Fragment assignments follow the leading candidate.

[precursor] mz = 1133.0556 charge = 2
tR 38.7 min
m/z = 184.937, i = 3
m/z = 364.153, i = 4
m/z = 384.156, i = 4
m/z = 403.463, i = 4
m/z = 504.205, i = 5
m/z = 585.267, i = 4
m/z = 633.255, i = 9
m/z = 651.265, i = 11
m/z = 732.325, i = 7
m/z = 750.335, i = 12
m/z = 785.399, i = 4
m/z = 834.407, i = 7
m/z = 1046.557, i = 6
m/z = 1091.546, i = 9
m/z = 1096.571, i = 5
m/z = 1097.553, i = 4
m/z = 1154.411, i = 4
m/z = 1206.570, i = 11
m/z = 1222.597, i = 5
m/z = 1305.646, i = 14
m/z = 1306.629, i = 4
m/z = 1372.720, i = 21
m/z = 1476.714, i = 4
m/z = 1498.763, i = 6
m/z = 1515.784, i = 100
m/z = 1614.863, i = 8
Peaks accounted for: 364.153 is ESF internal, 504.205 is b5-H2O, 633.255 is b6-H2O, 651.265 is b6, 732.325 is b7-H2O, 750.335 is b7, 834.407 is y7, 1091.546 is y10, 1206.570 is y11, 1305.646 is y12, 1498.763 is y14-NH3, 1515.784 is y14, 1614.863 is y15
Putative IDs:
1) TGESFEVPIVDGTVSAQQWSK, 90%
PTMs: none; Formula: C100H153N25O35; Error: +0.2 ppm; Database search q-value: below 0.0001; Source protein: Citrate synthase (aarA, A0A0D8FWD8); Species: Ferrimicrobium acidiphilum; Order not shown by the fragments: T1-E6, P8-I9, G12-V14, S15-K21

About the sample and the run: The sample was prepared from Ferrimicrobium acidiphilum DSM 19497. The sample: strain: DSM 19497; material: cells. Cleavage enzyme: trypsin. Which instrument and fragmentation? Orbitrap Fusion and HCD.